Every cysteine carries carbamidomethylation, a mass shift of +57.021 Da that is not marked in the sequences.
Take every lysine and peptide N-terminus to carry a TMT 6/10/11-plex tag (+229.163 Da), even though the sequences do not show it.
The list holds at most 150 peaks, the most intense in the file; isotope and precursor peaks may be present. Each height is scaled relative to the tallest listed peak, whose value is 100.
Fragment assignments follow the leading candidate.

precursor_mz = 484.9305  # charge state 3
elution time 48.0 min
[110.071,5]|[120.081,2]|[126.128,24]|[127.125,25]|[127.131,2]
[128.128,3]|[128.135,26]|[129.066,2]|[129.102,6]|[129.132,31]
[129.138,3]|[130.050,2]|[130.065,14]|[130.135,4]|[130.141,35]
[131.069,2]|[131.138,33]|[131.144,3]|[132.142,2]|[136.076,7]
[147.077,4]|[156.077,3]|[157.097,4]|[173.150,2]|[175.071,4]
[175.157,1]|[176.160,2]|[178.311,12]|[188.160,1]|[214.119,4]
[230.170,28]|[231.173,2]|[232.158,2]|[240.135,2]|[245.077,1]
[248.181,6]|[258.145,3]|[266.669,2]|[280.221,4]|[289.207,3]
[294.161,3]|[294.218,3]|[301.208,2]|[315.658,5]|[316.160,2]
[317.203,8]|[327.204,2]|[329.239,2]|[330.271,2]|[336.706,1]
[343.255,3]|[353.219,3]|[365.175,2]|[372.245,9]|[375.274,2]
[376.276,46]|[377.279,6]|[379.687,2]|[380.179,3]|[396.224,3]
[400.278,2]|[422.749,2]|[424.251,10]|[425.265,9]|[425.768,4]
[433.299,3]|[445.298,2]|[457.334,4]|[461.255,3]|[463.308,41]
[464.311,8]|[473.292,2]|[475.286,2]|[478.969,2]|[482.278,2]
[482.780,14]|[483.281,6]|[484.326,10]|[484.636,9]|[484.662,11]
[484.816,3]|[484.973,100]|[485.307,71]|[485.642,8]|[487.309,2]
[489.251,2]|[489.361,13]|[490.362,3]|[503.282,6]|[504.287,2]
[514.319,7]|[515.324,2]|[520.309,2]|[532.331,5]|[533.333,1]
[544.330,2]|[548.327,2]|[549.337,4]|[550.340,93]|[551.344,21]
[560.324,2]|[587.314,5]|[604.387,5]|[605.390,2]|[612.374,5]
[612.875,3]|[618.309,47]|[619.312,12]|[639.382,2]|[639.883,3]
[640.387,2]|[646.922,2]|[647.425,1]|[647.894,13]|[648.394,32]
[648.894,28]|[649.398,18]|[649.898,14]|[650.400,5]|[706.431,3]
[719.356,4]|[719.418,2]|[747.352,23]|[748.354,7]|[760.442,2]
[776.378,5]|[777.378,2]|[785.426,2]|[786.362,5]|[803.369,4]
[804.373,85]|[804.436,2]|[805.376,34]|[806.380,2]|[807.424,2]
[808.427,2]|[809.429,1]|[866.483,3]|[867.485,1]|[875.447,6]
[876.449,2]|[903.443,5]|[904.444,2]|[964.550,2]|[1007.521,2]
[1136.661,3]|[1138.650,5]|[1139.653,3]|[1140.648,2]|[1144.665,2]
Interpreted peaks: 376.276 = y1 +K, 463.308 = y2 +S, 232.158 = y2++, 550.340 = y3 +S, 706.431 = y5 +GV, 317.203 = b1 +S, 503.282 = b2 +W, 618.309 = b3 +D, 747.352 = b4 +E, 804.373 = b5 +G, 903.443 = b6 +V, 445.298 = y2-H2O, 532.331 = y3-H2O, 266.669 = y3-H2O++, 786.362 = b5-H2O, 289.207 = a1, 475.286 = a2, 719.356 = a4, 776.378 = a5, 875.447 = a6, 129.102 = int(GV-CO), 147.077 = int(SS-CO), 157.097 = int(GV), 175.071 = int(SS), 245.077 = int(DE), 230.170 = intact tag, 126.128 = reporter ion, 127.125 = reporter ion, 127.131 = reporter ion, 128.128 = reporter ion, 128.135 = reporter ion, 129.132 = reporter ion, 129.138 = reporter ion, 130.135 = reporter ion, 130.141 = reporter ion, 131.138 = reporter ion, 131.144 = reporter ion, 132.142 = reporter ion isotope, 231.173 = intact tag isotope, 377.279 = y1 isotope, 464.311 = y2 isotope, 504.287 = b2 isotope, 533.333 = y3-H2O isotope, 551.344 = y3 isotope, 619.312 = b3 isotope, 748.354 = b4 isotope, 777.378 = a5 isotope, 805.376 = b5 isotope, 806.380 = b5 2nd isotope, 876.449 = a6 isotope, 904.444 = b6 isotope
Sequence: SWDEGVSSK, 0.99
Modified residues: only the fixed ones
Elemental formula: C58[13C]8H103N13[15N]2O21
Intensity explained: 54%
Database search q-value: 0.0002
Residues the ladder does not order: none

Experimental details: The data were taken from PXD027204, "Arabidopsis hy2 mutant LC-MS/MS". Sample source (organism): Arabidopsis thaliana. Recorded for this sample: strain: Col-4; material: seedlings; genotype: wild type; medium: half-strength Murashige and Skoog, 1% sucrose, agar; fraction: 5. The sample was digested using trypsin. The instrument was Orbitrap Fusion Lumos, and the fragmentation method was HCD.